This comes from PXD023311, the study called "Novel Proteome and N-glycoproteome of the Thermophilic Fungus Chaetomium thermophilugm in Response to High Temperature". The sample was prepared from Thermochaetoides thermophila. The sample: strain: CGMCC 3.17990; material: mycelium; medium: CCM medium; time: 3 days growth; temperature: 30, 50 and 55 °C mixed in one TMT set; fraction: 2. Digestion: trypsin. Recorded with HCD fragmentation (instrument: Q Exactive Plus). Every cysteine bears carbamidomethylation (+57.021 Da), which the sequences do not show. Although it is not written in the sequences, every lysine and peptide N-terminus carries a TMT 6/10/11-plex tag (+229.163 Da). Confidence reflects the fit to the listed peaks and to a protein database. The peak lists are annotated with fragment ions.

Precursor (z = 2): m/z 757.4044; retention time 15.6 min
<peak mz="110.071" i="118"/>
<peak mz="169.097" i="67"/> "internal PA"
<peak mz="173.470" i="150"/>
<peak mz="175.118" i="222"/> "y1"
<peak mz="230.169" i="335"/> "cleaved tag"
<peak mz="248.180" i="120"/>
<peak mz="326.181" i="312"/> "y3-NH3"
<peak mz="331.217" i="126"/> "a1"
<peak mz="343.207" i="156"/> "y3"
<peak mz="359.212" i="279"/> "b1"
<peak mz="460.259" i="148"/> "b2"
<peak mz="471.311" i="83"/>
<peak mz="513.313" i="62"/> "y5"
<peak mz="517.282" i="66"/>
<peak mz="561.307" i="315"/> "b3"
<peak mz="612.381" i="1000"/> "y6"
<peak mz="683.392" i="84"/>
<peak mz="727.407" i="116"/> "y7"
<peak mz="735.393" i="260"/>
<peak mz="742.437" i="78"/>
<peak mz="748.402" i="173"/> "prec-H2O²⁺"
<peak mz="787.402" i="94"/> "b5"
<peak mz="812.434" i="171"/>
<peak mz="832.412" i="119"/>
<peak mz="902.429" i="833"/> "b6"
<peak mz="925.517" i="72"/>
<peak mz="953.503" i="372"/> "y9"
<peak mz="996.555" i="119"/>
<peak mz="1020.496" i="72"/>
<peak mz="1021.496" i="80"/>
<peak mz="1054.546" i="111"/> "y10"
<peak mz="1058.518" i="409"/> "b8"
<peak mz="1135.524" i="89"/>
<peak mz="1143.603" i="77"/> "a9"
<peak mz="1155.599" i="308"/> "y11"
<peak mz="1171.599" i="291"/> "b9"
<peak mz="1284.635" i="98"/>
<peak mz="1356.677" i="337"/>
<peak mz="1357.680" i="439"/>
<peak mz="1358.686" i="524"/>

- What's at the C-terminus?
  Arginine, symbol R.

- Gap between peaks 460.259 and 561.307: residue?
  A difference of 101.048 is observed; it matches threonine (T), residue mass 101.048.

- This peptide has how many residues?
  Its length is 12 residues.

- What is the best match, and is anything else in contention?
  ETTPEDVGIPAR
Confidence: near certain